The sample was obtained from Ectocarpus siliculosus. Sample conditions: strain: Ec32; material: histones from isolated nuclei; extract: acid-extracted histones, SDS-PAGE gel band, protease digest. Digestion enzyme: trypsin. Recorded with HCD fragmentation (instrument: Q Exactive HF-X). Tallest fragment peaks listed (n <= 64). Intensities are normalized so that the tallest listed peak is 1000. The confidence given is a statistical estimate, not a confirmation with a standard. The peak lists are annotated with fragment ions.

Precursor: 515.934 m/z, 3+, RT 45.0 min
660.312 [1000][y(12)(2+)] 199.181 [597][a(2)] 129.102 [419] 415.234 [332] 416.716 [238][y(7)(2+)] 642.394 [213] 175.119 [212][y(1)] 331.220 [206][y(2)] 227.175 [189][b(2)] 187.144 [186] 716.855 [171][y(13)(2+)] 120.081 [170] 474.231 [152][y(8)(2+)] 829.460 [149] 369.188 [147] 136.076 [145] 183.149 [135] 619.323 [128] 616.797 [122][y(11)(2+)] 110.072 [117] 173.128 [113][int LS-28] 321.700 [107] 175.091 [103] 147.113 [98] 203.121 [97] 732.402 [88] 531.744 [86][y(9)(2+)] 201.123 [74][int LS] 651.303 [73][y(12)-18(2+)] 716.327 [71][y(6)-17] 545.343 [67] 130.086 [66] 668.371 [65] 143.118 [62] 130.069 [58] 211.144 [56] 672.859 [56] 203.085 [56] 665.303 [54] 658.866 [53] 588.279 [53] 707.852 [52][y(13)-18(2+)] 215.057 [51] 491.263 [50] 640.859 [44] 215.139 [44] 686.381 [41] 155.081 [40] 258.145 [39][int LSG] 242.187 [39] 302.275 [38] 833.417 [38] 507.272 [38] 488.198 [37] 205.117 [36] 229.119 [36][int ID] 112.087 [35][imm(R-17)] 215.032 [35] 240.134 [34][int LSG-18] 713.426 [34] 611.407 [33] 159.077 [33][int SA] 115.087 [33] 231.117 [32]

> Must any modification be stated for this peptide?
Negative.

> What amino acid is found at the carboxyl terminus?
Arginine (R).

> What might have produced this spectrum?
  LLSGIDDVSAEDRR: secure